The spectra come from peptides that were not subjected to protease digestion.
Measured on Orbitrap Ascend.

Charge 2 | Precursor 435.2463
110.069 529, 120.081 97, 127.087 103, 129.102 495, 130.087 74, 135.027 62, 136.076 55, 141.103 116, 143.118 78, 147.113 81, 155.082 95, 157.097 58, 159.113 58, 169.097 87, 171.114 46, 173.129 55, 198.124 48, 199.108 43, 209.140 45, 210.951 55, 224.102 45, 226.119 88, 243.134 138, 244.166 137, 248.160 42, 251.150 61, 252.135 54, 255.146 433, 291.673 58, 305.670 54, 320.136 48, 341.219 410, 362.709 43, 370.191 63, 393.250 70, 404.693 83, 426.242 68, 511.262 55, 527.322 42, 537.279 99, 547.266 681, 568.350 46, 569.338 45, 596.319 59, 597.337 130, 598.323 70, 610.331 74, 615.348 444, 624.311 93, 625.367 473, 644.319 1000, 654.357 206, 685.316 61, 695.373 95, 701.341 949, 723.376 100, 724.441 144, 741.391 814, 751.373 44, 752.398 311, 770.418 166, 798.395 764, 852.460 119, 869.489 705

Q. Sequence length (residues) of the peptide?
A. Residues: 9.

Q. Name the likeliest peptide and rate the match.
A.
#1 KSGGTALHV (fairly confident)
#2 KSLQGTHV (doubtful)
The fragments do not clearly separate these candidates.

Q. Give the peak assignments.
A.
y8 741.39
p 869.49
b7 615.35
y2 255.15
y7 654.36
y6 597.34
y8-H2O 723.38
b7-NH3 598.32
p-H2O(2+) 426.24
b2-H2O 198.12
b2-NH3 199.11

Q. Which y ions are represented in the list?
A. y2, y6, y7 and y8.

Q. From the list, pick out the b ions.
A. b7.

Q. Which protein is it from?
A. Protein phosphatase 1 regulatory subunit 12A (PPP1R12A, O14974), residues 197 to 205.